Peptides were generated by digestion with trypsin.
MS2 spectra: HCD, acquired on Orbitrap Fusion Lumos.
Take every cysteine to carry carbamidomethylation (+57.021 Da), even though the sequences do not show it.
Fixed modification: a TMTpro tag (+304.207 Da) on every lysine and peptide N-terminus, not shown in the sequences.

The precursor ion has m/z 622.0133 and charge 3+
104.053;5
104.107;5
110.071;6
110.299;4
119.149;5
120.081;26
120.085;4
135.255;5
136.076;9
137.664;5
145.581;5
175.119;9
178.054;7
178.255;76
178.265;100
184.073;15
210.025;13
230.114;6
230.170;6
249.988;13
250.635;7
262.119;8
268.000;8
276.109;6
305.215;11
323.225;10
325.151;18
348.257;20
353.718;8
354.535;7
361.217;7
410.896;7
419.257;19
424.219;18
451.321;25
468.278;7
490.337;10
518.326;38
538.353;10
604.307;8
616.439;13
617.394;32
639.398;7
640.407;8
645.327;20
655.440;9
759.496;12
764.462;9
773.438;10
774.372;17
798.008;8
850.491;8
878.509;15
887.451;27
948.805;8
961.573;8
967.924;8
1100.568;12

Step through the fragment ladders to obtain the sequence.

Precursor record: m/z 622.0133 | charge 3+ | neutral mass 1863.018 Da.

y-ion ladder, read starting at the C-terminus, from H2O plus a proton (19.018):
y1 175.119: +156.101 = R
y? 645.327: +470.208 = a stretch that the mass alone does not identify
y? 774.372: +129.045 = E
y? 887.451: +113.079 = L/I
y? 1100.568: +213.117 = a gap that fits G + R, or N + V (order open)
End of the y ladder to MH+: 763.46 = a stretch that the mass alone does not identify

b ions, from the N-terminus, starting at a proton (1.007):
b1 419.257: +418.250 = N with the terminal +304.21
b2 518.326: +99.069 = V
b3 617.394: +99.068 = V
b4 764.462: +147.068 = F
b5 878.509: +114.047 = N

Joining the ladders at b 878.509 and y 887.451: 99.07 = V

Together the steps give NVVFNVLE<gap 470.208>R, with each open stretch written as its mass. Each L may be isoleucine.

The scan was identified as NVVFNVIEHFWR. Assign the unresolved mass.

- HFW: calculated 470.207, observed 470.208
Its calculated mass is 1863.012 Da, and the precursor gives 1863.018.

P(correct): 99%
Peak assignments: 110.071 immonium H | 120.081 immonium F | 175.119 y1 | 305.215 cleaved tag | 419.257 b1 | 490.337 a2 | 518.326 b2 | 617.394 b3 | 645.327 y4 | 764.462 b4 | 774.372 y5 | 878.509 b5 | 887.451 y6 | 1100.568 y8